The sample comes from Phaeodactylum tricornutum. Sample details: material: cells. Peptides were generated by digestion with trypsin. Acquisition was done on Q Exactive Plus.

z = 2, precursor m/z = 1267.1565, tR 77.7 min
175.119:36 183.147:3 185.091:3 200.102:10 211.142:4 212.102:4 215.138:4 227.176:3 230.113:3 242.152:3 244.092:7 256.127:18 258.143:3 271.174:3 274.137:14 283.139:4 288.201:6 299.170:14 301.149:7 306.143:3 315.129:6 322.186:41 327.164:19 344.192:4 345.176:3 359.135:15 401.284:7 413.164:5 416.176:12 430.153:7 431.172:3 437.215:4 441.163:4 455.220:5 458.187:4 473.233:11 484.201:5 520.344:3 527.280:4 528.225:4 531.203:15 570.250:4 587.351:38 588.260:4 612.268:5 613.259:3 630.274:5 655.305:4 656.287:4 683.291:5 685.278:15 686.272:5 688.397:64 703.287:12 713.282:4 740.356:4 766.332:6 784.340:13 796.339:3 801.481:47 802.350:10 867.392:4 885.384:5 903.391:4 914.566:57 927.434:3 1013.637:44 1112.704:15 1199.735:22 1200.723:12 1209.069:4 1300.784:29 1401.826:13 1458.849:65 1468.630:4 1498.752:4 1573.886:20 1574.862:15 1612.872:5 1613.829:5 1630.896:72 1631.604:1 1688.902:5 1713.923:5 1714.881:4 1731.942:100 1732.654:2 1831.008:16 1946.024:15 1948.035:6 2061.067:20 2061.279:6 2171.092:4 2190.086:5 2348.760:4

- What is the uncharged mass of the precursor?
  2532.298 Da [(m/z − 1.00728) × 2].

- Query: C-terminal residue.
  Arginine, R.

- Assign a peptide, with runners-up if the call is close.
  TATAQDDVTGDGTTSVVLLTGELLR, firm

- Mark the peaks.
  y1 = 175.119, internal AQ = 200.102, internal LT = 215.138, internal LL = 227.176, internal QD = 244.092, b3-H2O = 256.127, internal VTG = 258.143, y2-NH3 = 271.174, b3 = 274.137, internal TAQ-H2O = 283.139, y2 = 288.201, internal TAQ = 301.149, internal AQD = 315.129, b4-H2O = 327.164, b4 = 345.176, y3 = 401.284, internal TAQD = 416.176, internal AQDD = 430.153, b5-H2O = 455.220, internal QDDV = 458.187, b5 = 473.233, b6-H2O = 570.250, y5 = 587.351, b6 = 588.260, b7-H2O = 685.278, y6 = 688.397, b7 = 703.287, b8-H2O = 784.340, y7 = 801.481, b8 = 802.350, b9-H2O = 885.384, b9 = 903.391, y8 = 914.566, y9 = 1013.637, y10 = 1112.704, y11 = 1199.735, y12 = 1300.784, y13 = 1401.826, y14 = 1458.849, y15 = 1573.886, y16-H2O = 1612.872, y16 = 1630.896, y17-H2O = 1713.923, y17 = 1731.942, y18 = 1831.008, y19 = 1946.024, y20 = 2061.067, y21-H2O = 2171.092